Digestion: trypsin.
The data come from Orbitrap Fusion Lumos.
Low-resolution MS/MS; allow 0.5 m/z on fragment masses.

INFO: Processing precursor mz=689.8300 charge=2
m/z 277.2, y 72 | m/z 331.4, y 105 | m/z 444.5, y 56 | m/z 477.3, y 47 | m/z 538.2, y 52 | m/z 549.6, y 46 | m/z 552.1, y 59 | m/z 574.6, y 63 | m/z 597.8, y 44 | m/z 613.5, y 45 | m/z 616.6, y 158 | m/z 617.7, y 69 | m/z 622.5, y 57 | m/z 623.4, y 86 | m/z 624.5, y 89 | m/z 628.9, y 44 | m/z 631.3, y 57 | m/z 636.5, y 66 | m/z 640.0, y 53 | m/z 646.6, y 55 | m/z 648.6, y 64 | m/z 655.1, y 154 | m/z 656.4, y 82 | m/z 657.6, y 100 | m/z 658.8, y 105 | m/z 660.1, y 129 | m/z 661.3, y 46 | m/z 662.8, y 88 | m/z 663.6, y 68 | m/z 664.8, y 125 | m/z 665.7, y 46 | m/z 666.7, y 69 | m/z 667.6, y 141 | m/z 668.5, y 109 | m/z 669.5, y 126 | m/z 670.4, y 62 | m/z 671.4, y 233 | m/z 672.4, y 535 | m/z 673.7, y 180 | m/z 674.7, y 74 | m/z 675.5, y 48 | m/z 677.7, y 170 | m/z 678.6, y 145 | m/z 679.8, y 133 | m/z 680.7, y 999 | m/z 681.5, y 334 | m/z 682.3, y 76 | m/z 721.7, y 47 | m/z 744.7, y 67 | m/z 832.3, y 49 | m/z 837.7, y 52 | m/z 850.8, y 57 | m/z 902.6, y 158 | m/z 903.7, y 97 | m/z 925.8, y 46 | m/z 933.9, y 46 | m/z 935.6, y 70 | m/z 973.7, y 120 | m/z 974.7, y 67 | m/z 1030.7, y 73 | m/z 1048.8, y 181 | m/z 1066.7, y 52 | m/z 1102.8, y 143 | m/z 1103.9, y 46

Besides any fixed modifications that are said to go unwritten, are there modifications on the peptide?
Modifications to report: none.

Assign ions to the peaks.
331.4 y3, 444.5 y4, 744.7 y7, 902.6 y9, 973.7 y10, 1102.8 y11, 552.1 y11++, 477.3 b4, 935.6 b9, 1048.8 b10, 1030.7 b10-H2O, 616.6 y6 or y12++, 680.7 prec-H2O++, 903.7 y9 isotope, 974.7 y10 isotope, 1103.9 y11 isotope

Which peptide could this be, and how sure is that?
FEEAGTQGDLPSK [99%]

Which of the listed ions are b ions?
b4, b9 and b10.

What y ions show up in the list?
y3, y4, y7, y9, y10 and y11.